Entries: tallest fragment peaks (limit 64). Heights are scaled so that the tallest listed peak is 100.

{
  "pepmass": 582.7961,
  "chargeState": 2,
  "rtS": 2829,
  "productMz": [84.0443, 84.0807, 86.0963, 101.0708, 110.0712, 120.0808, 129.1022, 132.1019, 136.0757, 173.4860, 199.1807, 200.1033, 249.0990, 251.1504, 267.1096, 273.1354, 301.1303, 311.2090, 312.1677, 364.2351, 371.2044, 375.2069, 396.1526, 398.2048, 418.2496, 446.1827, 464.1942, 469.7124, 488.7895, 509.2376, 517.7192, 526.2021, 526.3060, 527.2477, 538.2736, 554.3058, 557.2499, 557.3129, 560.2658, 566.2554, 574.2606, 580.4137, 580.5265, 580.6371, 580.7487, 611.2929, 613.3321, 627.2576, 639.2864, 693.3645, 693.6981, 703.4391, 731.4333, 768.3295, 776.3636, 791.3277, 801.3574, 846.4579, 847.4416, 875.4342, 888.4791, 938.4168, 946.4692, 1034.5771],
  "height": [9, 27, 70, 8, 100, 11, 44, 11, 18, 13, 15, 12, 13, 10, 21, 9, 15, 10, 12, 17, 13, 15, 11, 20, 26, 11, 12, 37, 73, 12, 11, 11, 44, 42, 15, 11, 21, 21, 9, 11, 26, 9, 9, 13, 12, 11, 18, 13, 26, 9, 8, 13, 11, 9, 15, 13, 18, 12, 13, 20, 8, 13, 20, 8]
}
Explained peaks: {"86.0963": "immonium L/I", "110.0712": "immonium H", "136.0757": "immonium Y", "199.1807": "a2", "312.1677": "y3", "364.2351": "b3", "464.1942": "int(HYY)", "469.7124": "y7^2+", "627.2576": "int(HYYY)", "801.3574": "y6", "938.4168": "y7"}
Putative IDs:
1. ILHYYYHGV, 85%
2. another sequence or form, 15%
Molecular formula: C58H77N13O13; Precursor error: +1.1 ppm; Matched intensity: 27%; Bonds covered: 3 of 8; From protein: 5'-3' exoribonuclease 1 (XRN1, Q8IZH2); Location: 466-474; Protein's organism: Homo sapiens; Neutral mass: 1163.578 Da

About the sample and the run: Sample source (organism): Homo sapiens. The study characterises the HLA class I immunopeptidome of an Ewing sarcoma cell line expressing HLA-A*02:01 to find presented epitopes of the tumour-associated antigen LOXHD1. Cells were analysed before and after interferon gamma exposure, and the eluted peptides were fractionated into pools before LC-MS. Sample conditions: run type: fraction series; strain: SK-N-MC expressing HLA-A*02:01; material: cells; health: Ewing sarcoma; treatment: interferon gamma; dose: 100 IU/mL; time: 24 h; extract: HLA class I peptides (bb7.2 immunoprecipitation); fraction: 9. There was no protease digestion in this experiment. Fragmentation was carried out by HCD, with Orbitrap Fusion as the instrument.